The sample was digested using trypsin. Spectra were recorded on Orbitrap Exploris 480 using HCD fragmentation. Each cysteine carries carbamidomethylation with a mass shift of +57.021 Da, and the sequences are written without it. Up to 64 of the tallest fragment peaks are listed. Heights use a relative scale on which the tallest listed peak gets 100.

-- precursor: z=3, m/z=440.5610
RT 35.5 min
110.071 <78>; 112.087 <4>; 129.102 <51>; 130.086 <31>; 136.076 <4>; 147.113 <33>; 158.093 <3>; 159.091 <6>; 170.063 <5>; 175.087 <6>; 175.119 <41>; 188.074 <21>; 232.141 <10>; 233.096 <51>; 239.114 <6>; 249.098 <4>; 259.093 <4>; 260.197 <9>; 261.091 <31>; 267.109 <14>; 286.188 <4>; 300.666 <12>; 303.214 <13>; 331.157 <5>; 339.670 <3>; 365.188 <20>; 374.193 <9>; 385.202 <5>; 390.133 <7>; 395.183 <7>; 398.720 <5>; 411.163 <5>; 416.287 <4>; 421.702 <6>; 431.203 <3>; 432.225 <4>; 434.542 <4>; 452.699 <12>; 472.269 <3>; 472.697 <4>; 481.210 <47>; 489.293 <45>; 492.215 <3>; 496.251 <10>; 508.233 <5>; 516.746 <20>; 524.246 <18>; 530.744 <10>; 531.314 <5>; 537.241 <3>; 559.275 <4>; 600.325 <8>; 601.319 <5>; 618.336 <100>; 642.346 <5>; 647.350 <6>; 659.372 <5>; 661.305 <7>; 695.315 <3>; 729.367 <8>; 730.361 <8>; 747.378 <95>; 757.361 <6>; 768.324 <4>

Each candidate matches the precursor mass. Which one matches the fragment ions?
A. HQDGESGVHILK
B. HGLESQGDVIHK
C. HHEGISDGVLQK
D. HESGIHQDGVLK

Answer: D
b and y ion matches: 3 for A, 3 for B, 4 for C and 15 for D.

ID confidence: 0.99
Marked peaks: y1 +K (147.113); y2 +L (260.197); y4 +GV (416.287); y5 +D (531.314); y6 +Q (659.372); y7^2 +H (398.720); b2 +HE (267.109); b4 +SG (411.163); b5 +I (524.246); b6 +H (661.305); b6^2 (331.157); b7^2 +Q (395.183); b8^2 +D (452.699); b9^2 +G (481.210); b10^2 +V (530.744); y1-18 (129.102); y1-17 (130.086); y6-17 (642.346); b2-18 (249.098); b9-17^2 (472.697); a2 (239.114); a5 (496.251); immonium H (110.071)